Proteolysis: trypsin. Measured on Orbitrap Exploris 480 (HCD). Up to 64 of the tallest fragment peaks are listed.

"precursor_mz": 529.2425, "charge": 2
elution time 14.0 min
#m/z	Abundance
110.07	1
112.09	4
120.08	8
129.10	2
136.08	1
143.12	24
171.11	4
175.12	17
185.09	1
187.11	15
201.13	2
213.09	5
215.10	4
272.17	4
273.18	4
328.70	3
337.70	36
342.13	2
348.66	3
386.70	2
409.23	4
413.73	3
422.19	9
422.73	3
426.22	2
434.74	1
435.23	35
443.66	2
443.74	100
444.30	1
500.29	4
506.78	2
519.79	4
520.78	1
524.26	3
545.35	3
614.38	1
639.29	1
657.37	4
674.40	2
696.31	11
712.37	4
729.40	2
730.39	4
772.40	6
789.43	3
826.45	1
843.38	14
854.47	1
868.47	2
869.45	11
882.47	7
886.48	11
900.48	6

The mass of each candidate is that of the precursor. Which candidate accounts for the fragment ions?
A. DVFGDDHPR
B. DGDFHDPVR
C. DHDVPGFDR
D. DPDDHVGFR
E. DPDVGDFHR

A fits best.

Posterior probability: 0.99
Assignments: 110.07 -> imm. H; 112.09 -> imm. R-NH3; 120.08 -> imm. F; 175.12 -> y1; 187.11 -> a2; 215.10 -> b2; 272.17 -> y2; 348.66 -> y6 2+; 409.23 -> y3; 422.19 -> y7 2+; 524.26 -> y4; 639.29 -> y5; 696.31 -> y6; 843.38 -> y7
Further peaks fit a co-eluting peptide: GLPDETLRR (2+, m/z 528.80): 171.11 -> b2; 444.30 -> y3; 545.35 -> y4; 674.40 -> y5; 789.43 -> y6; 882.47 -> b8; 886.48 -> y7